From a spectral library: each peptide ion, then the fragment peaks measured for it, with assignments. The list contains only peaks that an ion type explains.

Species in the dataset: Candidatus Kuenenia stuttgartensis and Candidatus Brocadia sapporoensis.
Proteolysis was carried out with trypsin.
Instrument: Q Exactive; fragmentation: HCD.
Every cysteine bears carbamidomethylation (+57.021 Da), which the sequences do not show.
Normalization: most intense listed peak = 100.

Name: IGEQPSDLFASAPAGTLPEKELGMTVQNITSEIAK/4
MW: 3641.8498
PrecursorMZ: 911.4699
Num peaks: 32
120.081 100 immonium F
129.102 28 y1-H2O+
141.102 30 internal AP-CO
147.112 30 y1+
169.097 37 internal AP
218.149 39 y2+
226.118 38 internal QP
300.118 39 internal PSD
300.154 27 b3+
315.129 32 internal GEQ
327.165 35 internal ASAP
331.233 27 y3+
355.196 34 internal PEK
413.202 28 internal PSDL
428.213 58 b4+
440.249 29 internal PAGTL
484.239 23 internal PEKE
547.307 40 y5+
631.307 27 internal PSDLFA
648.355 100 y6+
727.324 28 b7+
761.438 35 y7+
840.407 63 b8+
875.481 63 y8+
986.513 29 y9-NH3+
987.475 31 b9+
1003.539 64 y9+
1102.607 23 y10+
1127.533 26 b11-H2O+
1203.655 18 y11+
1216.581 23 b12+
1391.717 24 y13+
P(correct): 99%

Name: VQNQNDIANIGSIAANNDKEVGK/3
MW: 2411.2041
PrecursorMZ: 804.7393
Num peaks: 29
129.102 22 y1-H2O+
147.112 12 y1+
186.087 23 internal AN
186.123 12 y2-H2O+
200.139 22 a2+
204.134 55 y2+
211.107 49 b2-NH3+
228.134 100 b2+
230.077 15 internal ND
243.108 47 internal QN
299.171 14 internal IAN
303.202 29 y3+
342.176 18 b3+
343.160 15 internal NDI
414.197 14 internal NDIA
432.244 16 y4+
472.178 30 internal NQND
560.339 29 y5+
699.304 11 b6+
789.408 12 y7+
903.451 26 y8+
974.488 49 y9+
1045.525 63 y10+
1158.609 15 y11+
1245.641 19 y12+
1302.663 66 y13+
1415.746 13 y14+
1529.789 13 y15+
1600.826 15 y16+
P(correct): 99%

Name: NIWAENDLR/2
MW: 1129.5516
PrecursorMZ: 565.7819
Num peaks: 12
158.092 9 y1-NH3+
159.091 34 immonium W
175.119 30 y1+
200.139 100 a2+
228.134 12 b2+
271.176 5 y2-NH3+
288.202 71 y2+
517.272 8 y4+
646.314 12 y5+
717.351 24 y6+
886.404 4 y7-NH3+
903.430 51 y7+
P(correct): 99%

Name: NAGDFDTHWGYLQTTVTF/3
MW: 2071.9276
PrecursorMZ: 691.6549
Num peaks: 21
158.093 70 a2+
159.093 12 immonium W
166.087 94 y1+
169.062 10 b2-NH3+
173.129 17 internal TV-CO
186.088 49 b2+
201.124 25 internal TV
242.151 16 internal LQ
243.110 6 b3+
249.124 16 y2-H2O+
267.135 100 y2+
284.161 7 internal TTV-H2O
302.173 6 internal TTV
341.110 6 b4-NH3+
358.136 11 b4+
858.333 6 b8+
1044.415 6 b9+
1101.443 9 b10+
1247.483 6 b11-NH3+
1264.512 20 b11+
1377.594 12 b12+
P(correct): 99%